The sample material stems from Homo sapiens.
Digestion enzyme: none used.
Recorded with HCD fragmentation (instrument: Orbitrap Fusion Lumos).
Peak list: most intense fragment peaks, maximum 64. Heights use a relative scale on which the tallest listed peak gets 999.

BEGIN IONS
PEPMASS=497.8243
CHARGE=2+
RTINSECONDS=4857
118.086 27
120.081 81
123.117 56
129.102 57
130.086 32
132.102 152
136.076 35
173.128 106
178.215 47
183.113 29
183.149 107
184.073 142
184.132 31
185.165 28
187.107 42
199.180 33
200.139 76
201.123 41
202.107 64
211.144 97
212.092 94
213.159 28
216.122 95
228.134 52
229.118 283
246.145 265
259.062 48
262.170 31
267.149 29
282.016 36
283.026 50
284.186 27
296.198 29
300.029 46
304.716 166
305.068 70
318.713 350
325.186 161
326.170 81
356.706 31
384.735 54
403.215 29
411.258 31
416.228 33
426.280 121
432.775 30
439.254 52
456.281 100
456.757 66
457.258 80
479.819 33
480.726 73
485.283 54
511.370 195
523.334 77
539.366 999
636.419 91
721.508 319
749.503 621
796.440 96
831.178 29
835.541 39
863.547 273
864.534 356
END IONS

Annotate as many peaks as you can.
| m/z | ion |
|---|---|
| 132.102 | y1 +L |
| 246.145 | y2 +N |
| 456.281 | y4 +PL |
| 426.280 | b4 |
| 539.366 | b5 +L |
| 636.419 | b6 +P |
| 318.713 | b6^2 |
| 749.503 | b7 +L |
| 863.547 | b8 +N |
| 228.134 | y2-H2O |
| 229.118 | y2-NH3 |
| 439.254 | y4-NH3 |
| 511.370 | a5 |
| 721.508 | a7 |
| 183.149 | int(LP-CO) |
| 185.165 | int(VL-CO) |
| 211.144 | int(LP) |
| 213.159 | int(VL) |
| 325.186 | int(PLN) |

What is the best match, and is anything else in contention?
GRVLLPLNL
Reliability: very strong, 99%

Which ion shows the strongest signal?
Assignment for m/z 539.366: b5, i.e. the first 5 residues (GRVLL), charge 1+.

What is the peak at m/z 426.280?
m/z 426.280, ion b4, the first 4 residues (GRVL), charge 1+.

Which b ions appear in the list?
b4, b5, b6, b7 and b8.

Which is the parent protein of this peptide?
Complement receptor type 1 (CR1, P17927), residues 1721 to 1729.